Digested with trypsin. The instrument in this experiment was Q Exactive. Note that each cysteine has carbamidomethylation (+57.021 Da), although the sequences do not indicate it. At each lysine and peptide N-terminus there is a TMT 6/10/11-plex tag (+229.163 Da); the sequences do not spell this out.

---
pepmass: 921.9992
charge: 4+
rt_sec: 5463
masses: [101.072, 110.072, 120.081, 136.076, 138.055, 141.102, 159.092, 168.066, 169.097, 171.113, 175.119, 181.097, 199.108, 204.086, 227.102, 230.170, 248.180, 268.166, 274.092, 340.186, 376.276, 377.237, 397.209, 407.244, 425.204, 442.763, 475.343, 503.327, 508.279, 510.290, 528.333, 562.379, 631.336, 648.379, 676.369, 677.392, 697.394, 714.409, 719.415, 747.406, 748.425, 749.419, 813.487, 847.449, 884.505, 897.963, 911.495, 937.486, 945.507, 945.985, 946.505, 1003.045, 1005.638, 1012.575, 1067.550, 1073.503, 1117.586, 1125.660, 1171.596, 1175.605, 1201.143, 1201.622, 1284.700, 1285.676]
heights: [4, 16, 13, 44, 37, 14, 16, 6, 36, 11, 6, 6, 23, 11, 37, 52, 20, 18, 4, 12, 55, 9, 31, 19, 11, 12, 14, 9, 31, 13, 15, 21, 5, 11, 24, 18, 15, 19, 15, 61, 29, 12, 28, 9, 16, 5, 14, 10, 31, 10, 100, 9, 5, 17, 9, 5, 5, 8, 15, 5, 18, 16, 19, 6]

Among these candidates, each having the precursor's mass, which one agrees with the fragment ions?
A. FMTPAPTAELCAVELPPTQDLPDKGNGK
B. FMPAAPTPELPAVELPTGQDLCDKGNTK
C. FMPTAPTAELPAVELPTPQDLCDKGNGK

Answer: B
The counts of b and y ions that match are 4 for A, 19 for B and 4 for C.

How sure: near certain
Annotated peaks: imm Q at 101.072; imm F at 120.081; tag ion at 230.170; PAV internal at 268.166; PEL internal at 340.186; y1 at 376.276; b1 at 377.237; PAVE internal at 397.209; PTPE internal at 425.204; y5^2 at 503.327; b2 at 508.279; PAVEL internal at 510.290; y13^3 at 631.336; y4 at 648.379; b4 at 676.369; y8^2 at 697.394; a5 at 719.415; b5 at 747.406; y11^2 at 847.449; y12^2 at 897.963; y13-H2O^2 at 937.486; b7 at 945.507; y13^2 at 946.505; y14^2 at 1003.045; y5 at 1005.638; y15^2 at 1067.550; b9 at 1171.596; y18^2 at 1201.143; b10 at 1284.700